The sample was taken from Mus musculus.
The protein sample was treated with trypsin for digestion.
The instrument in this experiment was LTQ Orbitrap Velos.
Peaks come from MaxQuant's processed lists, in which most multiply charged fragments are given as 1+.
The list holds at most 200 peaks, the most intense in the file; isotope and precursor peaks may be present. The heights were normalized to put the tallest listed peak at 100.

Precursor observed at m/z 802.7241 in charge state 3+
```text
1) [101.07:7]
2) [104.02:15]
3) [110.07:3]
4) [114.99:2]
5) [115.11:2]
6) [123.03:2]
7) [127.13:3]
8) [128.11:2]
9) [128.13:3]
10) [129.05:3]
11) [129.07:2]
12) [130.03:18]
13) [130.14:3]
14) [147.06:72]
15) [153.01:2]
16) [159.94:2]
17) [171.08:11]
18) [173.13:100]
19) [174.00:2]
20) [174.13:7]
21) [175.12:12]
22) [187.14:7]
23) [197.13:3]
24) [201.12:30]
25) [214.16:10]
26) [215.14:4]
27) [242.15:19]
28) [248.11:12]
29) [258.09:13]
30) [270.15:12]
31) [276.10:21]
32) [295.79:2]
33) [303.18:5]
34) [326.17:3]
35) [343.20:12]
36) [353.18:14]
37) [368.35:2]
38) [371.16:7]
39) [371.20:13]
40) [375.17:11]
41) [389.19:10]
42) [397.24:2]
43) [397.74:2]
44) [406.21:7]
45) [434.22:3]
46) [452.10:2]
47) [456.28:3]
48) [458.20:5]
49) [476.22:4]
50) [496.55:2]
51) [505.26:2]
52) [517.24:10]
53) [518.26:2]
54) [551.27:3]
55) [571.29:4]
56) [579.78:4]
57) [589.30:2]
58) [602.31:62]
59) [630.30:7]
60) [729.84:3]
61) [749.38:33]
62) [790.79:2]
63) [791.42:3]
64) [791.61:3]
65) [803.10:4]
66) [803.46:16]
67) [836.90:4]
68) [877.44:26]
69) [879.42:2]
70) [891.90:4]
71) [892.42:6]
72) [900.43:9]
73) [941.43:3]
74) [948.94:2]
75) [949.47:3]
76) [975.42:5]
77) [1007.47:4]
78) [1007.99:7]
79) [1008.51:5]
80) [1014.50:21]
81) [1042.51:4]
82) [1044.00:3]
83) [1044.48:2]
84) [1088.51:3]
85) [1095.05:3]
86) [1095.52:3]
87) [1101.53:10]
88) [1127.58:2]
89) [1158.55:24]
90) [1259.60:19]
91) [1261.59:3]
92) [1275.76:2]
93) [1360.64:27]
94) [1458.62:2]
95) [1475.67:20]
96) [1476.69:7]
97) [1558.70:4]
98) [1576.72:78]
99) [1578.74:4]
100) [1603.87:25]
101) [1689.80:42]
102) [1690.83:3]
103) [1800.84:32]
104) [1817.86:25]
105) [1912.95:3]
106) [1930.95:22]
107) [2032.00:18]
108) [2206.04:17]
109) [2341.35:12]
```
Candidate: SIC[Propionamide]TLQITDTTGSHQFPAMQR (0.99)
Modified residues: propionamide on C3
Chemical formula: C101H164N30O34S2
Error: +1.5 ppm
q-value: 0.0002
Protein: GTP-binding protein Di-Ras2 (Diras2, Q5PR73)
Location: 53-73
Precursor neutral mass: 2405.150 Da
Order not shown by the fragments: S1-I2
Peak annotations:
173.13,a2
1576.72,y14
602.31,y5
1689.80,y15
749.38,y6
1800.84,y16-17
201.12,b2
1360.64,y12
877.44,y7
1817.86,y16
1158.55,y10
1930.95,y17
1014.50,y8
276.10,int. C[Propionamide]T
1475.67,y13
1259.60,y11
242.15,int. LQ
2032.00,y18
2206.04,y19
258.09,int. C[Propionamide]T-18
248.11,int. C[Propionamide]T-28
175.12,y1
343.20,int. TLQ
375.17,b3
214.16,int. LQ-28
389.19,int. IC[Propionamide]T
517.24,int. C[Propionamide]TLQ
1101.53,y9
900.43,y16-18(2+)
1007.99,y18-17(2+)
101.07,immonium Q
174.13,a2+i
187.14,int. TL-28
630.30,y11(2+)
458.20,b4-18
303.18,y2
579.78,y10(2+)
476.22,b4
836.90,y15-17(2+)
1558.70,y14-18
571.29,b5-18
215.14,int. TL
1044.00,b19-17(2+)
110.07,immonium H
197.13,int. TL-18
127.13,reporter ion
456.28,int. TLQI
434.22,y3
729.84,y13-17(2+)
128.13,reporter ion
551.27,y9(2+)
130.14,reporter ion
1912.95,y17-18
589.30,b5
505.26,y4